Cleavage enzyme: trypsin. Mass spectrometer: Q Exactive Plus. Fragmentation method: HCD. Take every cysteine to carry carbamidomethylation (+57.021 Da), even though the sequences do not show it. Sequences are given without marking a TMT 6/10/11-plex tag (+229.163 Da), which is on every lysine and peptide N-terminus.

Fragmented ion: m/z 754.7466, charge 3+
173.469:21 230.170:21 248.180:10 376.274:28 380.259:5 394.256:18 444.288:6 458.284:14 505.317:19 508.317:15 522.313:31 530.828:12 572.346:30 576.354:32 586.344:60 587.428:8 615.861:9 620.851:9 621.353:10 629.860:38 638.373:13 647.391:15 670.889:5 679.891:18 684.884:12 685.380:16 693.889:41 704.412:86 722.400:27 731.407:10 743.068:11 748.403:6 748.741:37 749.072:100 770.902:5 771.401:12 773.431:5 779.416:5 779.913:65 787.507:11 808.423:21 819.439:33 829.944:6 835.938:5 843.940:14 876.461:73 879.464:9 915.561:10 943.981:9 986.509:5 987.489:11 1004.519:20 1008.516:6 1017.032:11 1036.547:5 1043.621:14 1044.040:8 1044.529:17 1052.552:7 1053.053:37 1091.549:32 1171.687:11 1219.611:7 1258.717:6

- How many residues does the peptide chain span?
  The peptide is 15 residues long.

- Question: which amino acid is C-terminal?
  Lysine, symbol K.

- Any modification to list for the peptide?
  Yes, the peptide has deamidation on N10.

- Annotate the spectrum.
  376.27 y1, 505.32 y2, 576.35 y3, 647.39 y4, 704.41 y5, 819.44 y6, 876.46 y7, 1004.52 y8, 1091.55 y9, 1219.61 y10, 587.43 b1, 787.51 b3, 394.26 b3^2, 915.56 b4, 458.28 b4^2, 1043.62 b5, 522.31 b5^2, 1171.69 b6, 586.34 b6^2, 1258.72 b7, 629.86 b7^2, 693.89 b8^2, 722.40 b9^2, 779.91 b10^2, 808.42 b11^2, 843.94 b12^2, 879.46 b13^2, 943.98 b14^2, 986.51 y8-18, 987.49 y8-17, 620.85 b7-18^2, 684.88 b8-18^2, 685.38 b8-17^2, 770.90 b10-18^2, 771.40 b10-17^2, 748.74 parent-18^3, 749.07 parent-17^3, 230.17 tag ion, 621.35 b7-18^2+i

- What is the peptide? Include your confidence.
  KAEQQQSQGN(deam)GAAEK (very strong)

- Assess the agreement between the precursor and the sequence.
  m/z calculated: 754.7480. Resulting error: -1.8 ppm.

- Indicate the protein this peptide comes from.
  Putative phosphatidylinositol transporter protein (CTHT_0017550, G0S2K5, Chaetomium thermophilum), residues 459 to 473.

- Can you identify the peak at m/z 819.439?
  The identity of the m/z 819.439 peak is y6: the last 6 residues (NGAAEK), charge 1+.